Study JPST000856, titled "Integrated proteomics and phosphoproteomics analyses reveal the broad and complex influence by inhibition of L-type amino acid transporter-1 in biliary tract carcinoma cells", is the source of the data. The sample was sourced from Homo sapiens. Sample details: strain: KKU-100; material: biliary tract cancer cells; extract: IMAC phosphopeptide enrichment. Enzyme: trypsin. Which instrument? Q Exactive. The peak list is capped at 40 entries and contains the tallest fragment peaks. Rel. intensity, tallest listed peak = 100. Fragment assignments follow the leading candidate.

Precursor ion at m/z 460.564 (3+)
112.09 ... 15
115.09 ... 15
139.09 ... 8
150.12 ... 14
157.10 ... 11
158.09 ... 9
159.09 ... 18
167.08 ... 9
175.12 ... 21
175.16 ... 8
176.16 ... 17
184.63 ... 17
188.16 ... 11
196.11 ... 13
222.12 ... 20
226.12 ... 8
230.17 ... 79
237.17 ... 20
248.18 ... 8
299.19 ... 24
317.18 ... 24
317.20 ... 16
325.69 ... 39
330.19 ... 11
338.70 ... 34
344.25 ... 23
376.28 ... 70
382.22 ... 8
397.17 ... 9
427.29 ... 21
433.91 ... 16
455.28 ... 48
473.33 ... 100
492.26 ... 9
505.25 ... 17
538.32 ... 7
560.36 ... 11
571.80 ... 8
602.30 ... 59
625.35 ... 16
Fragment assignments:
m/z 112.09: immonium R-NH3
m/z 158.09: y1-NH3
m/z 159.09: immonium W
m/z 175.12: y1
m/z 230.17: cleaved tag
m/z 397.17: b1
m/z 492.26: y8^2
m/z 505.25: y4
m/z 602.30: y5
First choice: [TMT6plex]-S[Phospho]PQRPGWSR, almost certain, 99%
Mods: a TMT 6/10/11-plex tag on the N-terminus and phosphorylation on S1 | Cleavages seen: 4 of 8 | Source protein: Serine/arginine repetitive matrix protein 2 (SRRM2, Q9UQ35) | Location: 536-544 | Organism: Homo sapiens | Neutral mass: 1378.670 Da | Order not fixed by the main ion series: P2-R4, G6-S8